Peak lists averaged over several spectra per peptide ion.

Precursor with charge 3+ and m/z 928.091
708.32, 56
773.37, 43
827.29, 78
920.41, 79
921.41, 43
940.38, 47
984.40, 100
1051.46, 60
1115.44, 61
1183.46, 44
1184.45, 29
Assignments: 708.32 y5, 827.29 b7, 940.38 b8, 984.40 y7, 1115.44 y8, 1183.46 b10, 1184.45 b10 M+1
Candidate: M[+15.9949]M[+15.9949]AANLYIDQIEELMFELSM[+15.9949]WR
Conf.: medium, 75%
Runners-up: M[+15.9949]M[+15.9949]AANLYIDQIEELMFELSMW[+15.9949]R, very low, 10%
From protein: Phosphoenolpyruvate carboxylase 1 (PEP1, P04711) | Position in protein: 313-334 | Taxon: Zea mays

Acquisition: The sample was obtained from Zea mays. Fragmentation by HCD. Expect fragment mass errors of up to 0.5 m/z.